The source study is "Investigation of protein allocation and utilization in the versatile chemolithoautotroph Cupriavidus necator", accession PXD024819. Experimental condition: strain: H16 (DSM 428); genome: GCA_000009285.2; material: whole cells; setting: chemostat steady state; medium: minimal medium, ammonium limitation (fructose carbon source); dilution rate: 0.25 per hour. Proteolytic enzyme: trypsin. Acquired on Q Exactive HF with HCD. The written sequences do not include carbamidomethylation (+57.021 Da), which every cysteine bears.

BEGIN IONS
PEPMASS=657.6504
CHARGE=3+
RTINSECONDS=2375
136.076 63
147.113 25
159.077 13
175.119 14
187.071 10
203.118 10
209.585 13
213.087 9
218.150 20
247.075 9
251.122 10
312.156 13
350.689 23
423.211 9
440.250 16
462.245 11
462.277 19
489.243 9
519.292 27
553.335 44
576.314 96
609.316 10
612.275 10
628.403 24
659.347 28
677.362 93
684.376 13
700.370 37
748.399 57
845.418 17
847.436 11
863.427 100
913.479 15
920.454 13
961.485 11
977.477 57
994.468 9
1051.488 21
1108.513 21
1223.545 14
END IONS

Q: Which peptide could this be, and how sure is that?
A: {"KPDVIM[+15.9949]YGGMDATGGPFAK": "99%"}

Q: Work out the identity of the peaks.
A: 147.113: y1; 218.150: y2; 519.292: y5; 576.314: y6; 677.362: y7; 748.399: y8; 994.468: y10; 1051.488: y11; 440.250: b4; 553.335: b5; 700.370: b6; 350.689: b6^2; 863.427: b7; 920.454: b8; 977.477: b9; 489.243: b9^2; 1108.513: b10; 1223.545: b11; 612.275: b11^2; 659.347: y7-18; 845.418: b7-18; 423.211: b7-18^2; 913.479: b9-64; 159.077: int. TG; 187.071: int. DA; 213.087: int. PD; 247.075: int. MD; 312.156: int. PDV; 136.076: imm Y

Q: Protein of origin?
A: ABC-type transporter, periplasmic component: HAAT family (livK2, Q0K7B6), residues 243 to 261.

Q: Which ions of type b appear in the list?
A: b4, b5, b6, b7, b8, b9, b10 and b11.